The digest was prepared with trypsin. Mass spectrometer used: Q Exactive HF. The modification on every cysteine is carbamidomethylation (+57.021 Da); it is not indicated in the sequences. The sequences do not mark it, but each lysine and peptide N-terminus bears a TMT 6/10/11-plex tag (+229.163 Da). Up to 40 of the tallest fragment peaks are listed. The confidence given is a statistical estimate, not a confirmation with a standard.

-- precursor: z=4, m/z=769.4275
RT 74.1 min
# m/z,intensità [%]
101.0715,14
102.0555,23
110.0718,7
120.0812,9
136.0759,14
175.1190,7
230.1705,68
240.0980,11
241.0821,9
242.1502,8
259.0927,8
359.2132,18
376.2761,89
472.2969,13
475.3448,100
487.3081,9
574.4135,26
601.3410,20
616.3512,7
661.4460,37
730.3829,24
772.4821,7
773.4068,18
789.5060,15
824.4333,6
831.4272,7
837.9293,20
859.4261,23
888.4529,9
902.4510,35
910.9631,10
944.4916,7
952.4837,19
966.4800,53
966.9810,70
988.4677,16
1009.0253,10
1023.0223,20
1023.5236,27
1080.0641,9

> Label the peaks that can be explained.
376.2761  y1 +K
475.3448  y2 +V
574.4135  y3 +V
661.4460  y4 +S
789.5060  y5 +Q
359.2132  b1 +E
472.2969  b2 +L
601.3410  b3 +E
730.3829  b4 +E
859.4261  b5 +E
988.4677  b6 +E
773.4068  b9++ +AEK
837.9293  b10++ +E
902.4510  b11++ +E
966.4800  b12++ +Q
1023.0223  b13++ +L
772.4821  y5-NH3
831.4272  a5
241.0821  int. EE-H2O
242.1502  int. QL
259.0927  int. EE
487.3081  int. EK
616.3512  int. EKE
101.0715  immonium Q
102.0555  immonium E
230.1705  tag ion
966.9810  b12++ isotope
1023.5236  b13++ isotope

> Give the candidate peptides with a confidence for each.
ELEEEEAEKEEQLLQQSVVK
Estimated probability: 99%